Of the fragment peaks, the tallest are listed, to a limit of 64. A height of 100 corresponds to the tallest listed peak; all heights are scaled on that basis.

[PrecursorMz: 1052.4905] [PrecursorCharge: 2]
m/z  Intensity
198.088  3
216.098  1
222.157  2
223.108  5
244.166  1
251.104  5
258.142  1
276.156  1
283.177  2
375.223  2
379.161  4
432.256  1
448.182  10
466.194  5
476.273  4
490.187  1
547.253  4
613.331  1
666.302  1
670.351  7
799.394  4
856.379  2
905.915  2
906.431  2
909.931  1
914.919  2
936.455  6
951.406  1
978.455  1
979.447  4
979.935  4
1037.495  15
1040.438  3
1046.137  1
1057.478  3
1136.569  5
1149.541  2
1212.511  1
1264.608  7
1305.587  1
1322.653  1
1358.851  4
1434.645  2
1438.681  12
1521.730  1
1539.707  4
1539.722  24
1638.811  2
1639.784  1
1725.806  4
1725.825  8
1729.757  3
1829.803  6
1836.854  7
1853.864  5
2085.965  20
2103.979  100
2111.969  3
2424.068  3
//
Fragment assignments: y2 276.16 | y3 375.22 | y4 476.27 | y5 613.33 | y6 670.35 | y7 799.39 | y8 936.46 | y9 1037.50 | y10 1136.57 | y12 1438.68 | y13 1539.72 | y14 1638.81 | y15 1725.83 | y16 1853.86 | b2 251.10 | b3 379.16 | b4 466.19 | b6 666.30 | b11 1305.59 | b12 1434.65 | b15 1729.76 | b16(2+) 914.92 | b17(2+) 979.45 | y2-H2O 258.14 | y13-H2O 1521.73 | y16-NH3 1836.85 | b4-H2O 448.18 | b5-H2O 547.25 | b15-H2O(2+) 856.38 | b16-H2O(2+) 905.92 | a2 223.11 | prec 2103.98 | int. QS-H2O 198.09 | int. QS 216.10
Proposed peptide: SYQSVTC(pam)QVTHEGHTVEK (leaning)
Measured neutral mass: 2102.966 Da

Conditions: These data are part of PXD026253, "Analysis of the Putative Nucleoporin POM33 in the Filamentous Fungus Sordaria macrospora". The sample was obtained from Sordaria macrospora. Mycelium grown 3 d in liquid BMM; anti-TagRFP-T immunoprecipitation on Protein G Dynabeads; SDS-PAGE, lanes cut into 4 pieces, tryptic in-gel digestion, C18 StageTips; nanoLC C18 94 min gradient, Q Exactive HF, top10 HCD DDA; MaxQuant LFQ. The sample: material: mycelium; medium: biomalt maize medium (BMM), liquid; time: 3 days growth; extract: anti-TagRFP-T pulldown, in-gel tryptic digest. Proteins were subjected to digestion with trypsin. Source instrument: Q Exactive HF. The peak lists were processed by MaxQuant, which moves fragments of known charge to their 1+ m/z.